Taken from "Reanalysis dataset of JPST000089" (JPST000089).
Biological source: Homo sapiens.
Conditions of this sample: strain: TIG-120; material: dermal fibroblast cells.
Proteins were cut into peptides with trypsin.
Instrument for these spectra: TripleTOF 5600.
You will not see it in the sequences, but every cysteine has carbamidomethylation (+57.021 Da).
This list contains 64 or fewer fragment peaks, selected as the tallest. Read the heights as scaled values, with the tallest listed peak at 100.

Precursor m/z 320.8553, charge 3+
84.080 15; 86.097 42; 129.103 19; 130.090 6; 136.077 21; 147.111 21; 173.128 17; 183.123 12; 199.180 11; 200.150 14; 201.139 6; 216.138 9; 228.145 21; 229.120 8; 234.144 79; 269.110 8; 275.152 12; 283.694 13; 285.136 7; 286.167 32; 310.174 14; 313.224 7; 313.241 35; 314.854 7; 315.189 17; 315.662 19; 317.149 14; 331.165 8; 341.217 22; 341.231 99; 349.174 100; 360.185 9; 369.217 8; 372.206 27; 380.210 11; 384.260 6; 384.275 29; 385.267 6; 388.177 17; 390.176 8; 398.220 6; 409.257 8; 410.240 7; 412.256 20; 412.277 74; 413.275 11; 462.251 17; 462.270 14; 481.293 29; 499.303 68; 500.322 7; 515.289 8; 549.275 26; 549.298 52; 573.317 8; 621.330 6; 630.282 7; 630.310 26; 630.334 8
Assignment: RALASIDSK, probability 99%
Formula: C40H73N13O14 | Monoisotopic mass: 959.5400 Da | Error: +4.2 ppm | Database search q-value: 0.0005 | From protein: Vinculin (VCL, P18206) | Residues: 268-276
Annotated peaks: {"84.08": "K-NH3 immonium", "86.10": "L/I immonium", "129.10": "y1-H2O+", "147.11": "y1+", "200.15": "a2+", "216.14": "y2-H2O+", "228.15": "b2+", "229.12": "ID internal", "234.14": "y2+", "275.15": "y5++", "313.24": "a3+", "314.85": "prec-H2O+++", "331.17": "y3-H2O+", "341.23": "b3+", "349.17": "y3+", "462.25": "y4+", "481.29": "b5-H2O+", "499.30": "b5+", "549.30": "y5+"}